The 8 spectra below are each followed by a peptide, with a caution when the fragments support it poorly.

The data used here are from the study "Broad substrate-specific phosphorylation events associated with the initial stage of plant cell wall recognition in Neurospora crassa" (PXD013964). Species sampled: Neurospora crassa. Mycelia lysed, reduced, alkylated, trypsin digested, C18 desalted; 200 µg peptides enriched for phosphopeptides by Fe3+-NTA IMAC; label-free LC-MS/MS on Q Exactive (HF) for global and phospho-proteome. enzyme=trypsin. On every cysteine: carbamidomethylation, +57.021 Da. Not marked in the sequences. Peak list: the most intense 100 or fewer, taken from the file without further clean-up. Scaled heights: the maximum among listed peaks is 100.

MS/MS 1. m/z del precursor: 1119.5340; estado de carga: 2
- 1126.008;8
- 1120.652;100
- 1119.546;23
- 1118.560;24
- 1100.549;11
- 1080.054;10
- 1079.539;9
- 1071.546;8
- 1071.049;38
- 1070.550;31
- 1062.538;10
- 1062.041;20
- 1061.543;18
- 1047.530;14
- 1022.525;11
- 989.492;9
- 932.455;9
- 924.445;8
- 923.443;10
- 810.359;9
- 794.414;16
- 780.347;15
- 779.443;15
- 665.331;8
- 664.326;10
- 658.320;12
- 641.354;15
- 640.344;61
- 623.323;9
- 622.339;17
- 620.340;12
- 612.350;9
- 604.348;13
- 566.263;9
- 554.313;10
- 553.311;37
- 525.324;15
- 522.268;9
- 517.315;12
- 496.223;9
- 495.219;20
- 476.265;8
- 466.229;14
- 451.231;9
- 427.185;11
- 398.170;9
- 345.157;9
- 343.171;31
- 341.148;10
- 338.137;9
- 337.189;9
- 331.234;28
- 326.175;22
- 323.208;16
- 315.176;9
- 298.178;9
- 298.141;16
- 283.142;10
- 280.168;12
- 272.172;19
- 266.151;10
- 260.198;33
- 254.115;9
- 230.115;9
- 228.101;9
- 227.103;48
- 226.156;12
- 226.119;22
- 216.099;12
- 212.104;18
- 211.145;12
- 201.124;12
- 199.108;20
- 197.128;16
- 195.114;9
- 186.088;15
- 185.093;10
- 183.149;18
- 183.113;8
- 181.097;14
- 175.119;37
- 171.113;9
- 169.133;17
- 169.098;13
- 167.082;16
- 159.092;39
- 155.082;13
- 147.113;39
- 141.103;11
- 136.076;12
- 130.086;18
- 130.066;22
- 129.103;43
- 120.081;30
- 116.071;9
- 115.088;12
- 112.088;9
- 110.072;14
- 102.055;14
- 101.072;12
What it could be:
1. RGEPISPGPSS[Phospho]APSSFSWAIK: likely
2. RGEPISPGPS[Phospho]SAPSSFSWAIK: long shot
Too few site-determining ions to place the modification firmly.
Assigned peaks for the first candidate:
mz,ion
102.055,immonium E
112.088,immonium R-NH3
120.081,immonium F
129.103,y1-H2O+
130.086,y1-NH3+
147.113,y1+
159.092,immonium W
260.198,y2+
280.168,internal-PIS-H2O
298.178,internal-PIS
315.176,a3+
331.234,y3+
343.171,b3+
345.157,internal-SWA
517.315,y4+
553.311,b5+
554.313,b5+ isotope
604.348,y5+
612.350,a6+
622.339,b6-H2O+
623.323,b6-NH3+
640.344,b6+
794.414,b8+
1022.525,y9+
1047.530,b11-H3PO4+
1070.550,precursor-H3PO4++
1071.049,precursor-H3PO4++ isotope
1071.546,precursor-H3PO4++ 2nd isotope

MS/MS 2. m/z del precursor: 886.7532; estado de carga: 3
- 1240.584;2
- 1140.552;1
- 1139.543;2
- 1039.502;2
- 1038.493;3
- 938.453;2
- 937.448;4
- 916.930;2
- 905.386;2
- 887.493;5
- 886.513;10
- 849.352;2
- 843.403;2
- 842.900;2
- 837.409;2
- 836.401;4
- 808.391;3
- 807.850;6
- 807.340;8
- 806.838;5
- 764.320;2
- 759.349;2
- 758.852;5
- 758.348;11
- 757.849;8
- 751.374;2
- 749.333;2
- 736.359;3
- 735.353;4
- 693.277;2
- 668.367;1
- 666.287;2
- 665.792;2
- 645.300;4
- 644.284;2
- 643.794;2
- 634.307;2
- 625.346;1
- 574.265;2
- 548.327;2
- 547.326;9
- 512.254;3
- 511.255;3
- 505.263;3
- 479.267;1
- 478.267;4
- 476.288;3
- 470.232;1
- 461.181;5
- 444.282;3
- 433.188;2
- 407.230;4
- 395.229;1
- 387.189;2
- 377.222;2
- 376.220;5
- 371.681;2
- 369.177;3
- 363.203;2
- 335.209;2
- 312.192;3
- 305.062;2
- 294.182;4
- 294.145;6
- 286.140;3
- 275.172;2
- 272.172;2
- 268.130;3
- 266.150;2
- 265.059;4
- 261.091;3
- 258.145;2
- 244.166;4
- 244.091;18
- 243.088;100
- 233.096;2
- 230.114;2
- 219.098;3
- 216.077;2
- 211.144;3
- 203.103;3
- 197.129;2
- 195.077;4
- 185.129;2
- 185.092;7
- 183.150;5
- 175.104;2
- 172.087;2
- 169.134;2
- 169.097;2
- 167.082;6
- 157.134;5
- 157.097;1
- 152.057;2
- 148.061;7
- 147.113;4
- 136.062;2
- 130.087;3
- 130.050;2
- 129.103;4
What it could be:
1. MEPSPVLAPITTT[Phospho]TTTTTTEETQK: long shot
2. MEPSPVLAPITT[Phospho]TTTTTTTEETQK: long shot
3. MEPSPVLAPIT[Phospho]TTTTTTTTEETQK: long shot
4. MEPS[Phospho]PVLAPITTTTTTTTTEETQK: long shot
Too few site-determining ions to place the modification firmly.
Assigned peaks for the first candidate:
mz,ion
129.103,y1-H2O+
130.087,y1-NH3+
147.113,y1+
233.096,a2+
258.145,y2-NH3+
261.091,b2+
275.172,y2+
376.220,y3+
377.222,y3+ isotope
505.263,y4+
634.307,y5+
735.353,y6+
736.359,y6+ isotope
836.401,y7+
837.409,y7+ isotope
937.448,y8+
938.453,y8+ isotope
1038.493,y9+
1039.502,y9+ isotope
1139.543,y10+
1140.552,y10+ isotope
1240.584,y11+

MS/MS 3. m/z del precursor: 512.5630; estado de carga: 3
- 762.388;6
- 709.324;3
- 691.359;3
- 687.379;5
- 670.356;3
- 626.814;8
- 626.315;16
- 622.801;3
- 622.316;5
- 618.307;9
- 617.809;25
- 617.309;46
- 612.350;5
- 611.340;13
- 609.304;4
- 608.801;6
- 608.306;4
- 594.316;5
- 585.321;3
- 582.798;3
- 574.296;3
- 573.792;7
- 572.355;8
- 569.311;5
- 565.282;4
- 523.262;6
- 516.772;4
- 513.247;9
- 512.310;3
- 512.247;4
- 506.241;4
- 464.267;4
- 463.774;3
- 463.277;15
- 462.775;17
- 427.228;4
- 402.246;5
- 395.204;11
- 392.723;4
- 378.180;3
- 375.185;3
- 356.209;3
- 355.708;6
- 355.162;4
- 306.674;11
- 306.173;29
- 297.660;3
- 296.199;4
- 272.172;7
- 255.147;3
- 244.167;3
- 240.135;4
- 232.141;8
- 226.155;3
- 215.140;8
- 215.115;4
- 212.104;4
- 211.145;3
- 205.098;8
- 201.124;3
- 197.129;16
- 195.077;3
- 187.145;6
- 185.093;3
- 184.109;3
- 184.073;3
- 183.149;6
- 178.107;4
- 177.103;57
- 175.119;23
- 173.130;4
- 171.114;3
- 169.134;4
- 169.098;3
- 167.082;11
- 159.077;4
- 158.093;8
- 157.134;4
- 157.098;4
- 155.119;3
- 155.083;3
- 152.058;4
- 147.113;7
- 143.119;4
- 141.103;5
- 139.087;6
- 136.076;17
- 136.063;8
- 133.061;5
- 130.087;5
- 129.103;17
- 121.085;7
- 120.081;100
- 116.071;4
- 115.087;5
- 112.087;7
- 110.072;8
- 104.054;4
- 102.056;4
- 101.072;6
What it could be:
1. GFSNNRAS[Phospho]VQYGR: near certain
Formula: C61H95N22O23P
Stretches of unproven order: G1-F2, S3-V9
Assigned peaks:
mz,ion
101.072,immonium Q
112.087,immonium R-NH3
120.081,immonium F
121.085,immonium F isotope
136.076,immonium Y
158.093,y1-NH3+
175.119,y1+
177.103,a2+
178.107,a2+ isotope
205.098,b2+
215.115,y2-NH3+
232.141,y2+
378.180,y3-NH3+
395.204,y3+
506.241,y4-NH3+
516.772,y9-H3PO4++
523.262,y4+
573.792,y10-H3PO4++
574.296,y10-H3PO4++ isotope
617.309,y11-H3PO4++
617.809,y11-H3PO4++ isotope
618.307,y11-H3PO4++ 2nd isotope
691.359,y6-H3PO4+
762.388,y7-H3PO4+

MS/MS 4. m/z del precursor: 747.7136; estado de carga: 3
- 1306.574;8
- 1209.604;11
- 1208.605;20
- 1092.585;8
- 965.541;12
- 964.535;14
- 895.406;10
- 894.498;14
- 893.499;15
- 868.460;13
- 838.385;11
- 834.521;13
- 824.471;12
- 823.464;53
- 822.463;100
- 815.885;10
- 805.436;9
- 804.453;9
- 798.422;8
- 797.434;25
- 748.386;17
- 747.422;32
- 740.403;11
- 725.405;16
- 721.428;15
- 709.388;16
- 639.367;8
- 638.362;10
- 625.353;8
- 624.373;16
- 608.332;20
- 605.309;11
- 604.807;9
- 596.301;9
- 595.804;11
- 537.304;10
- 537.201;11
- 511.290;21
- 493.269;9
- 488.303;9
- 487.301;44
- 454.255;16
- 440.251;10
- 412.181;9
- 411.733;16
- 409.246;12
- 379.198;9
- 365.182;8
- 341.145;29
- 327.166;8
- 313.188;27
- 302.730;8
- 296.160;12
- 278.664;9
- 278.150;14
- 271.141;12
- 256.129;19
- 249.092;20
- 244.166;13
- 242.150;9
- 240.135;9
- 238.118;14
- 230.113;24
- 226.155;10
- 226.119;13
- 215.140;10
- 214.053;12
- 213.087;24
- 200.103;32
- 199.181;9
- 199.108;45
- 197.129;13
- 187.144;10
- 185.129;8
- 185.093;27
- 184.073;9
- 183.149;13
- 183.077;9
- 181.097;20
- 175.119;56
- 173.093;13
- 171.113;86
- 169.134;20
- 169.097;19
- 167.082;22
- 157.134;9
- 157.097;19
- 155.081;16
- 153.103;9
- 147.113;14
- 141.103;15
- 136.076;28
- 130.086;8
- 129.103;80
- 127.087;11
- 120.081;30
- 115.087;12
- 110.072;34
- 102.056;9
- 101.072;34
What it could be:
1. TPPTIQAILPDQAGPSS[Phospho]PSKR: very likely
Formula: C94H158N27O34P
Stretches of unproven order: T1-P2, T4-Q6, P10-A13, P15-S17, P18-K20
Assigned peaks:
mz,ion
101.072,immonium Q
171.113,a2+
175.119,y1+
181.097,b2-H2O+
199.108,b2+
226.119,internal-AGP
278.150,b3-H2O+
278.664,y5-H3PO4++
296.160,b3+
313.188,internal-IQA
341.145,internal-PDQ
379.198,b4-H2O+
409.246,internal-PPTI
412.181,internal-PDQA
440.251,internal-PTIQ
487.301,y4+
488.303,y4+ isotope
511.290,internal-PTIQA
537.304,internal-PPTIQ
604.807,y12-H3PO4++
605.309,y12-H3PO4++ isotope
624.373,internal-PTIQAI
638.362,b6+
639.367,b6+ isotope
709.388,b7+
740.403,y7-H3PO4+
797.434,y8-H3PO4+
804.453,b8-H2O+
805.436,b8-NH3+
822.463,b8+
823.464,b8+ isotope
824.471,b8+ 2nd isotope
838.385,y7+
868.460,y9-H3PO4+
895.406,y8+
1208.605,y12-H3PO4+
1209.604,y12-H3PO4+ isotope
1306.574,y12+

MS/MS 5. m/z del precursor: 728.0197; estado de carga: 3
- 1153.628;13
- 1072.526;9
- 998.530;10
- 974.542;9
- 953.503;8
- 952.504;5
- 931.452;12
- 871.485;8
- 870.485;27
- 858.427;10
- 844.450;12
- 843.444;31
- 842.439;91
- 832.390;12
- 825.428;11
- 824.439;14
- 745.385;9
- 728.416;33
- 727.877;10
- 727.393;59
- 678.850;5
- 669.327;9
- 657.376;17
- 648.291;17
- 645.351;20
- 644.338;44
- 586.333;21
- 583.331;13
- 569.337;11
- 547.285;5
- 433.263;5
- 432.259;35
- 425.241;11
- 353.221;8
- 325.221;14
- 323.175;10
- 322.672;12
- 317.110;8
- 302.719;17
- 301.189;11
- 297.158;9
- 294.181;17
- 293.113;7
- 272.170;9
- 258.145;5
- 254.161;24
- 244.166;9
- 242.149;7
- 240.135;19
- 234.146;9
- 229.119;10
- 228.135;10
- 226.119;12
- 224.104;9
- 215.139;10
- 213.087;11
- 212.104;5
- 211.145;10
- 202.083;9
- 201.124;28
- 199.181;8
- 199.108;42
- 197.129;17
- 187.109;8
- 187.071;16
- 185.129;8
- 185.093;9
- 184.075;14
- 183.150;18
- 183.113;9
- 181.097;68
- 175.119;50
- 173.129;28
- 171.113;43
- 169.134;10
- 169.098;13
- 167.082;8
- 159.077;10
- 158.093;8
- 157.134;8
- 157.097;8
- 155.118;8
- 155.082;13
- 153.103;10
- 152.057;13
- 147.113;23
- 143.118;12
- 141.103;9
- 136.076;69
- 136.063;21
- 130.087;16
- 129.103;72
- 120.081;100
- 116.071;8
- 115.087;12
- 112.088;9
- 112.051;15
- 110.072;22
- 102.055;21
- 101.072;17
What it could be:
1. GLSINS[Phospho]DYVPTLPTPDLSGR: very likely
2. GLS[Phospho]INSDYVPTLPTPDLSGR: long shot
Too few site-determining ions to place the modification firmly.
Formula: C92H149N24O35P
Stretches of unproven order: G1-L2, I4-V9, P10-L12, L17-G19
Assigned peaks for the first candidate:
mz,ion
112.088,immonium R-NH3
136.076,immonium Y
143.118,a2+
153.103,b2-H2O+
158.093,y1-NH3+
171.113,b2+
175.119,y1+
240.135,b3-H2O+
258.145,b3+
322.672,y6++
323.175,y6++ isotope
353.221,b4-H2O+
432.259,y4+
433.263,y4+ isotope
547.285,y5+
644.338,y6+
669.327,b7-H3PO4+
745.385,y7+
832.390,b8-H3PO4+
842.439,y8+
843.444,y8+ isotope
844.450,y8+ 2nd isotope
931.452,b9-H3PO4+
1153.628,y11+

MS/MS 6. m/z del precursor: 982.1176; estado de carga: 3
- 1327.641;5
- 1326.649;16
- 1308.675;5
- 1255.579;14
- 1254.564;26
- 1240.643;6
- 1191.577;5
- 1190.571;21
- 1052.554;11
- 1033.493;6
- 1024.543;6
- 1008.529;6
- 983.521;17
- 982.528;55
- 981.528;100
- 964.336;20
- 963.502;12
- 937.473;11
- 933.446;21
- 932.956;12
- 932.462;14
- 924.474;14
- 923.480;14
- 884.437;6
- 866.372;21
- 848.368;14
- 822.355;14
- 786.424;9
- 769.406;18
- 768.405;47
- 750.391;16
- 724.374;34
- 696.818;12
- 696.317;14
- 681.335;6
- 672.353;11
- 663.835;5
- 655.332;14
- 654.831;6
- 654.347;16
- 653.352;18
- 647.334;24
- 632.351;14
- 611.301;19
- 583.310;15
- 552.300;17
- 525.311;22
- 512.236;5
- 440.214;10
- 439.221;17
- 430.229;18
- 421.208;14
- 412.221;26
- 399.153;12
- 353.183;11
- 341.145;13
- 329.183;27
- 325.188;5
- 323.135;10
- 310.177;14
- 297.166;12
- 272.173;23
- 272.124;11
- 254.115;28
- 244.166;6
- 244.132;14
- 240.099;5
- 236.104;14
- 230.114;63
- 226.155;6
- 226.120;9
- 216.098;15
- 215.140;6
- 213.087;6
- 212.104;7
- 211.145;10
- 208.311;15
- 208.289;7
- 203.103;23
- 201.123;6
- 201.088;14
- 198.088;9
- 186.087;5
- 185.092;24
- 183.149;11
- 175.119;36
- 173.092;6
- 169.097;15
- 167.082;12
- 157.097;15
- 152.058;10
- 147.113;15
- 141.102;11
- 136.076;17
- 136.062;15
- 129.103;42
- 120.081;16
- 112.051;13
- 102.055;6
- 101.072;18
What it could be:
1. KPLAQQQETSQSPSSVAGGVPLS[Phospho]GT[Phospho]SSR: toss-up
2. KPLAQQQETSQSPSSVAGGVPLS[Phospho]GTSS[Phospho]R: long shot
3. KPLAQQQETSQSPSSVAGGVPLS[Phospho]GTS[Phospho]SR: long shot
Too few site-determining ions to place the modification firmly.
Assigned peaks for the first candidate:
mz,ion
101.072,immonium Q
102.055,immonium E
175.119,y1+
226.155,b2+
325.188,b6-NH3++
611.301,b11-H2O++
654.831,b12-H2O++
655.332,b12-NH3++
663.835,b12++
866.372,y8-H3PO4+
884.437,b17++
923.480,b8+
932.462,b19-H2O++
932.956,b19-H2O++ isotope
964.336,y8+
1024.543,b9+
1254.564,y25-H3PO4++
1308.675,b12-H2O+
1326.649,b12+
1327.641,b12+ isotope

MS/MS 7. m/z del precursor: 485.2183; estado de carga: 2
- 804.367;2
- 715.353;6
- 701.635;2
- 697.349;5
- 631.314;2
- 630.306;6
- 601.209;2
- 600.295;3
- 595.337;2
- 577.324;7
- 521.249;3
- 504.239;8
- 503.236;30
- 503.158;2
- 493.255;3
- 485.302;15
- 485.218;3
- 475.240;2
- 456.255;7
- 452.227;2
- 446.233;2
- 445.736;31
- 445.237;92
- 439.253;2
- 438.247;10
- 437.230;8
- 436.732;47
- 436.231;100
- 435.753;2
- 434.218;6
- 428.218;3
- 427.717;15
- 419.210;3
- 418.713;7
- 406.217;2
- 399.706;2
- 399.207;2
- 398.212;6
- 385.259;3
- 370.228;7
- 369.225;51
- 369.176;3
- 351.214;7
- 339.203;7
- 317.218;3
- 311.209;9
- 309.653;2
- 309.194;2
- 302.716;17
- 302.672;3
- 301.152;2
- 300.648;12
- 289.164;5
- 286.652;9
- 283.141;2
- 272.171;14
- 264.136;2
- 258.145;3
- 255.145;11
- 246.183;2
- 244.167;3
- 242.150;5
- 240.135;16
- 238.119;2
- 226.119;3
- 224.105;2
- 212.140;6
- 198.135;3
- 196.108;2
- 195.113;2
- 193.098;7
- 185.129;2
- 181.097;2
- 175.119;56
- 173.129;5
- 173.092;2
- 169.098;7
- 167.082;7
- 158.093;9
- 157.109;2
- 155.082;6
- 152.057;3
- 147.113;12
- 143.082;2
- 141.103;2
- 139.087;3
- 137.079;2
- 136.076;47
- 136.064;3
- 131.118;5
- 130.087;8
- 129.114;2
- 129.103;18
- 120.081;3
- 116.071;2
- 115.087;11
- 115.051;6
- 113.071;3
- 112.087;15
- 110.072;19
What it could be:
1. GGYRS[Phospho]PPR: near certain
Formula: C38H61N14O14P
Stretches of unproven order: Y3-R4
Assigned peaks:
mz,ion
112.087,immonium R-NH3
115.051,b2+
129.114,immonium R
136.076,immonium Y
137.079,immonium Y isotope
157.109,y1-H2O+
158.093,y1-NH3+
175.119,y1+
195.113,internal-PP
255.145,y2-NH3+
272.171,y2+
300.648,b6-H3PO4++
301.152,b6-H3PO4++ isotope
351.214,y3-H2O+
369.225,y3+
370.228,y3+ isotope
406.217,a4+
434.218,b4+
436.231,precursor-H3PO4++
436.732,precursor-H3PO4++ isotope
437.230,precursor-H3PO4++ 2nd isotope
438.247,y4-H3PO4+
439.253,y4-H3PO4+ isotope
485.218,precursor++
503.236,b5-H3PO4+
504.239,b5-H3PO4+ isotope
600.295,b6-H3PO4+
601.209,b5+
697.349,b7-H3PO4+

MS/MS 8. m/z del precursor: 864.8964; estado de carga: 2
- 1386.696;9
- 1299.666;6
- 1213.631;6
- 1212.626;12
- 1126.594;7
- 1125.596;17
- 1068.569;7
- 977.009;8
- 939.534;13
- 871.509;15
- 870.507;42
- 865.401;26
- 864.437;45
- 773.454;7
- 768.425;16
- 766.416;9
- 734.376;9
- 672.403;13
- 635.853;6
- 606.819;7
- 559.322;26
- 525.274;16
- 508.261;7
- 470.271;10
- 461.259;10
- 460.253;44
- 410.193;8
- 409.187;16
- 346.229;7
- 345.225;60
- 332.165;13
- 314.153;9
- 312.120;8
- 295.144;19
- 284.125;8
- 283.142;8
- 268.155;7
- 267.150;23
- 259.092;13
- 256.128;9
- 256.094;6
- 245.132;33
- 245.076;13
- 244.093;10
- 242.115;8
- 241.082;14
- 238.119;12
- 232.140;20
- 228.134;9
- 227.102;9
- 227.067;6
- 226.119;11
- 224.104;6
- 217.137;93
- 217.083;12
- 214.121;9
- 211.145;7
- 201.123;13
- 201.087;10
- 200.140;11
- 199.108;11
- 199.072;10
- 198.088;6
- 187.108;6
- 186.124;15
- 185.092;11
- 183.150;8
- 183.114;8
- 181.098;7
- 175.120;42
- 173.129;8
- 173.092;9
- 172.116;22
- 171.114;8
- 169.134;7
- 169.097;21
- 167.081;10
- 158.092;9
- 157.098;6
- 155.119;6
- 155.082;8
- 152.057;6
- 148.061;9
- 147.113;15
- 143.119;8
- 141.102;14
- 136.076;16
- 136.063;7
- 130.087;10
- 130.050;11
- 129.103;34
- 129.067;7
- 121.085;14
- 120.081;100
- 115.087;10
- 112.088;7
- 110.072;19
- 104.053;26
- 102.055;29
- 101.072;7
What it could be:
1. MLSSSGES[Phospho]PTLVDLGR: near certain
Formula: C68H118N19O29PS
Stretches of unproven order: M1-L2, S4-S8
Assigned peaks:
mz,ion
102.055,immonium E
104.053,immonium M
112.088,immonium R-NH3
158.092,y1-NH3+
175.120,y1+
217.137,a2+
232.140,y2+
245.132,b2+
314.153,b3-H2O+
332.165,b3+
345.225,y3+
346.229,y3+ isotope
460.253,y4+
461.259,y4+ isotope
470.271,y9-H3PO4++
559.322,y5+
606.819,y12-H3PO4++
672.403,y6+
773.454,y7+
870.507,y8+
871.509,y8+ isotope
939.534,y9-H3PO4+
1068.569,y10-H3PO4+
1125.596,y11-H3PO4+
1126.594,y11-H3PO4+ isotope
1212.626,y12-H3PO4+
1213.631,y12-H3PO4+ isotope
1299.666,y13-H3PO4+
1386.696,y14-H3PO4+